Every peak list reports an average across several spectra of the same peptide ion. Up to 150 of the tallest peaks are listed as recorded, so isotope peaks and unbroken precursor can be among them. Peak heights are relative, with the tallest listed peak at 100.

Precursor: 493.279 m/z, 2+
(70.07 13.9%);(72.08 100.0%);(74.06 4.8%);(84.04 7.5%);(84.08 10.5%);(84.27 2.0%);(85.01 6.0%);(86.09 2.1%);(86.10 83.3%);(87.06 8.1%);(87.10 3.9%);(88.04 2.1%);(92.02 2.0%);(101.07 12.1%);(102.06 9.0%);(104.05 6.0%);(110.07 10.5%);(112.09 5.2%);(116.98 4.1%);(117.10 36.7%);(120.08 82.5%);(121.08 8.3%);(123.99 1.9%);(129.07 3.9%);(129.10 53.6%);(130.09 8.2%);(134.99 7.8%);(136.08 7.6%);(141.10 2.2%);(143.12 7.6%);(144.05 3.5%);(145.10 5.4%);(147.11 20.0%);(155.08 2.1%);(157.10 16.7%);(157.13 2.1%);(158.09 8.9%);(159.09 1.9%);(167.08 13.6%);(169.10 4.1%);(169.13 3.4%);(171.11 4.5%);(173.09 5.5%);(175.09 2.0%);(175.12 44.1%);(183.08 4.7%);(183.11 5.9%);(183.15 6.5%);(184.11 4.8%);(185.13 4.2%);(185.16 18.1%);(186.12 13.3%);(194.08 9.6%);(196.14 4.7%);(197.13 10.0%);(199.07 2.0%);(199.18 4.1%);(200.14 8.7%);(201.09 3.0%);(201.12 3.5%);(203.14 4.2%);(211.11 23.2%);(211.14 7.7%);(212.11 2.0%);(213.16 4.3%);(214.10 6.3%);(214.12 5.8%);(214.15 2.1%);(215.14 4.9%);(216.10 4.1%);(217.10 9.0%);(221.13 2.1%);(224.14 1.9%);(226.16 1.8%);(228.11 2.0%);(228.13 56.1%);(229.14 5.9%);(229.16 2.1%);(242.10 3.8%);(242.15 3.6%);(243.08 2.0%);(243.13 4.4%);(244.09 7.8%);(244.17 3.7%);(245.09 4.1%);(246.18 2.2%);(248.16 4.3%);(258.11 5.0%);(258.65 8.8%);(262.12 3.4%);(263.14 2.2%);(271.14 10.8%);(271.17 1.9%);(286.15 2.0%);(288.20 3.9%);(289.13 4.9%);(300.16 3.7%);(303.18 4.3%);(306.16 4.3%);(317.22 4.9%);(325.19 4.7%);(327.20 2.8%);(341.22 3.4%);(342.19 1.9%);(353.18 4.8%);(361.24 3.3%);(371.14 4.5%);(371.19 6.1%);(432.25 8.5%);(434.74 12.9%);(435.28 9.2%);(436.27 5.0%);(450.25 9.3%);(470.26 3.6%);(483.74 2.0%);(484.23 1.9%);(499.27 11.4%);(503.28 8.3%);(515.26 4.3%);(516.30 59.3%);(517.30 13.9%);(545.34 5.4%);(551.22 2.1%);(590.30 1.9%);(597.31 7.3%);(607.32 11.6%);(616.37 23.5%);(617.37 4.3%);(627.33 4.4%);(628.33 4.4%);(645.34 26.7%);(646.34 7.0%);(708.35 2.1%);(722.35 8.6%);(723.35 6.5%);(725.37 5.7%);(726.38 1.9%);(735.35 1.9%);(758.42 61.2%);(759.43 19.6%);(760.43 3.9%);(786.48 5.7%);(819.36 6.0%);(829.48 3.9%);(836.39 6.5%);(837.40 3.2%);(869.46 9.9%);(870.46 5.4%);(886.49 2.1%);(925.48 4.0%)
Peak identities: 72.08 imm(V) | 86.10 imm(L/I) | 758.42 y6 | 516.30 y4 | 228.13 b2 | 175.12 y1 | 645.34 y5 | 211.11 b2-NH3 | 759.43 y6 isotope | 517.30 y4 isotope | 70.07 imm(P) | 434.74 y7-H2O^2 | 101.07 imm(Q) | 499.27 y4-NH3 | 869.46 y7-NH3 | 102.06 imm(E) | 158.09 y1-NH3 | 258.65 y4^2 | 200.14 a2 | 211.14 int. PL | 84.04 imm(E-H2O) | 646.34 y5 isotope | 183.15 int. PL-CO | 371.19 int. QIE | 104.05 imm(M) | 229.14 b2 isotope | 870.46 y7-NH3 isotope | 112.09 imm(R-NH3) | 215.14 int. IE-CO | 289.13 y2-NH3 | 353.18 int. QIE-H2O | 627.33 y5-H2O | 243.13 int. IE | 306.16 y2 | 87.10 imm(L/I) isotope | 760.43 y6 2nd isotope | 470.26 b4 | 242.15 int. QI | 341.22 b3 | 886.49 y7 | 214.15 int. QI-CO | 342.19 int. PLM
Match: VQIEPLMR
Match probability: 0.99
Calculated mass: 984.5426 Da | Matched intensity: 48%

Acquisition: Sample origin: Escherichia coli. Fragmentation = HCD.